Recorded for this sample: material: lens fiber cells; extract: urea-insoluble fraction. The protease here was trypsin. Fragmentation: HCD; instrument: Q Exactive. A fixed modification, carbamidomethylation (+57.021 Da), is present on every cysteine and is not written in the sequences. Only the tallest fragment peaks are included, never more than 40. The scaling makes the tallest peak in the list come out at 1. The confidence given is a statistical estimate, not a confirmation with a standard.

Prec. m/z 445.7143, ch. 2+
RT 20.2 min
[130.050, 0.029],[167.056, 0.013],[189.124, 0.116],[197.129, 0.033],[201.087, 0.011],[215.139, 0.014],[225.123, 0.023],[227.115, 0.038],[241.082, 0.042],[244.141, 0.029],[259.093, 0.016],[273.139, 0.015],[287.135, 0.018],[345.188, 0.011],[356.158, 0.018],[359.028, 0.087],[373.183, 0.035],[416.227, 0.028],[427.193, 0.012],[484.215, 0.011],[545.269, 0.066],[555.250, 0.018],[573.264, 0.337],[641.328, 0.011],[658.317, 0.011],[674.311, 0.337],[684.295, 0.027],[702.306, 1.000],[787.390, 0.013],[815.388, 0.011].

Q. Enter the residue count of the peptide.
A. 8 amino acid residues.

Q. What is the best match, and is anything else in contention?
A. SREAEELG
Estimated probability: 98%

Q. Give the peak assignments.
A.
189.124 y2
201.087 internal EA
227.115 b2-NH3
241.082 internal EE-H2O
244.141 b2
259.093 internal EE
287.135 b5²⁺
345.188 a3
356.158 b3-NH3
373.183 b3
427.193 b4-NH3
545.269 a5
555.250 b5-H2O
573.264 b5
674.311 a6
684.295 b6-H2O
702.306 b6
787.390 a7
815.388 b7

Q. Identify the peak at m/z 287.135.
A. The ion b5²⁺ gives the peak at m/z 287.135; it corresponds to the first 5 residues (SREAE), charge 2+.